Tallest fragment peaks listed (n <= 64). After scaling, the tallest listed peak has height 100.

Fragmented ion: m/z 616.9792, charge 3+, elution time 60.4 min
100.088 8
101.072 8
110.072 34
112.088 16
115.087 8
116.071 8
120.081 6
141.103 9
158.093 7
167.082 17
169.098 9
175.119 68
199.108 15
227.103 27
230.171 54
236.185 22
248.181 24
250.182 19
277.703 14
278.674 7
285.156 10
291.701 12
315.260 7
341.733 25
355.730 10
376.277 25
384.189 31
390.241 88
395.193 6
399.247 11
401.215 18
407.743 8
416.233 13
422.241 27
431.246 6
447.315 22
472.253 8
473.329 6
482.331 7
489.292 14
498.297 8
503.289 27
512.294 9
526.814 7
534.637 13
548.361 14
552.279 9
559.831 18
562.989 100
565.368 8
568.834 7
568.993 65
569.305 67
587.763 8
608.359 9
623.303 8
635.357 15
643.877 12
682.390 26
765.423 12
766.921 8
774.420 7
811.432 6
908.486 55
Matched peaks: [(175.119, "y1"), (569.305, "y5"), (908.486, "y8"), (230.171, "cleaved tag"), (384.189, "y3-NH3"), (422.241, "b5-H3PO4 2+"), (682.390, "y6"), (250.182, "b2 2+"), (401.215, "y3"), (112.088, "imm R-NH3"), (285.156, "y5 2+"), (552.279, "y5-NH3"), (101.072, "imm Q"), (472.253, "y4"), (158.093, "y1-NH3"), (482.331, "b2-NH3"), (315.260, "a1"), (811.432, "y7"), (395.193, "int PAPE")]
Candidate: (+229.16)-LRM(+15.99)QS(+79.97)PELPAPER
Confidence in the match: firm, 99%
Precursor error: -0.5 ppm
Intensity explained: 36%
Backbone bonds with an ion: 8 of 12
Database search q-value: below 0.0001
Source protein: Protein scribble homolog (Scrib, Q80U72)
Position in protein: 1481-1493
Taxon: Mus musculus
Measured neutral mass: 1847.916 Da
Order taken from the database: L1-R2, M3-S5, P11-E12

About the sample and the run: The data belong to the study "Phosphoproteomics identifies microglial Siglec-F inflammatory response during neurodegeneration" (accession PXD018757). Organism: Mus musculus. Sample conditions: method: TMT labelled, phosphopeptide enrichment, LC-MS/MS. The proteins had been digested by trypsin. Note that fragmentation was by HCD.